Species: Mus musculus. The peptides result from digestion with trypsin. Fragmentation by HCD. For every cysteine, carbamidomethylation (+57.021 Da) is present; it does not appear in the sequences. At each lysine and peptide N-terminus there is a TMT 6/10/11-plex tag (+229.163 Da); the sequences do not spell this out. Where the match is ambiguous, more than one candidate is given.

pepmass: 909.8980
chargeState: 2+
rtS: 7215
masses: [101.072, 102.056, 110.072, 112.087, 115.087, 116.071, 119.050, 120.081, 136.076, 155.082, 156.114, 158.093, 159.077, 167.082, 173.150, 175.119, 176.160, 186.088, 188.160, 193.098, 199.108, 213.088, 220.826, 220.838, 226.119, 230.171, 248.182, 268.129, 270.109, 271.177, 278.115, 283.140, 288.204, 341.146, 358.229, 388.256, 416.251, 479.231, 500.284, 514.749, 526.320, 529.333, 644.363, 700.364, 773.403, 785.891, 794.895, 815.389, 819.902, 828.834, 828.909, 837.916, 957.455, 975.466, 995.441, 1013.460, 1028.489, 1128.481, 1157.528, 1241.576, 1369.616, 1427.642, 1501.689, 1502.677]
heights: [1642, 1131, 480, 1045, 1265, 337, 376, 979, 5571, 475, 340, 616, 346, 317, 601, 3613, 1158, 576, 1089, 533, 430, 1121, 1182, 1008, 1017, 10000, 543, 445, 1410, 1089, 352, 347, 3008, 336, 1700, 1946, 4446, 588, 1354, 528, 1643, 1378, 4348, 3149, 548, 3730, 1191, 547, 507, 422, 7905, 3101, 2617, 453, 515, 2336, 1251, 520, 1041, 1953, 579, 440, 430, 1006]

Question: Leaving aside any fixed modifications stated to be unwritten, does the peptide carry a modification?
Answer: Yes, phosphorylation on S5 and oxidation on M9.

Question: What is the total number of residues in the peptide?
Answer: Residue count: 12.

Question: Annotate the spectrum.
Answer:
175.12: y(1) +R
288.20: y(2) +L
416.25: b(1) +W
529.33: b(2) +L
644.36: b(3) +D
773.40: b(4) +E
158.09: y(1)-NH3
271.18: y(2)-NH3
500.28: y(4)-CH4SO
700.36: y(6)-CH4SO
815.39: y(7)-CH4SO
957.46: b(6)-H3PO4
1028.49: b(7)-H3PO4
1157.53: b(8)-H3PO4
388.26: a(1)
102.06: imm. E
112.09: imm. R-NH3
230.17: whole tag

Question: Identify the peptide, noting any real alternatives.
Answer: WLDES[+79.9663]DAEM[+15.9949]ELR
Certainty: secure, 99%

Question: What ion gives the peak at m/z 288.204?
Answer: Ion y(2) is the peak at m/z 288.204: the last 2 residues (LR), charge 1+.